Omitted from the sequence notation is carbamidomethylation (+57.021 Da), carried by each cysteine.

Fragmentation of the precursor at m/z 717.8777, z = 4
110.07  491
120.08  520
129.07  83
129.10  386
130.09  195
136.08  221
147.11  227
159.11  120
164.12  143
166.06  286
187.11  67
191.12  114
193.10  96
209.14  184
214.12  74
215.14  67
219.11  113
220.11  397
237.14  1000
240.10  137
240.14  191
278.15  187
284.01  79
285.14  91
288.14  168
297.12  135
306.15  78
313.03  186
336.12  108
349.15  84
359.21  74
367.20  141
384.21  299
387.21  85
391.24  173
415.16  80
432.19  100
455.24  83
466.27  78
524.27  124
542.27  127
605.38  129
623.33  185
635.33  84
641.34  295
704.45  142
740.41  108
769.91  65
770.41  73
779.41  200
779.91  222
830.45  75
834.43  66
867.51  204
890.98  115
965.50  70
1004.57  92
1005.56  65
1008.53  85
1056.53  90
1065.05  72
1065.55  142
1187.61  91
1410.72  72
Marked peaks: 147.11 y1, 278.15 y2, 391.24 y3, 605.38 y5, 704.45 y6, 867.51 y7, 1004.57 y8, 1410.72 y11, 769.91 y12++, 834.43 y13++, 890.98 y14++, 1065.05 y17++, 237.14 b2, 384.21 b3, 455.24 b4, 542.27 b5, 641.34 b6, 740.41 b7, 129.10 y1-H2O, 130.09 y1-NH3, 1056.53 y17-NH3++, 524.27 b5-H2O, 623.33 b6-H2O, 209.14 a2, 159.11 int SV-CO, 187.11 int SV, 191.12 int FA-CO, 214.12 int VN, 215.14 int TI, 219.11 int FA, 285.14 int HF, 288.14 int FAS-H2O, 306.15 int FAS, 349.15 int NSF, 110.07 Imm-H, 120.08 Imm-F, 136.08 Imm-Y, 770.41 y12++ iso1, 1065.55 y17++ iso1
Peptide call: VHFASVVNSFIEKENYHYVTILMK, 99%
Elemental formula: C134H202N32O36S
Precursor mass error: +4.8 ppm
Explained intensity: 68%
Protein: Nucleotide triphosphate diphosphatase NUDT15 (NUDT15, Q9NV35)
Organism: Homo sapiens
Order not shown by the fragments: V1-H2, N8-F10, E14-Y16, T20-I21

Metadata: The biological source of the sample is Homo sapiens. Method used for fragmentation: HCD.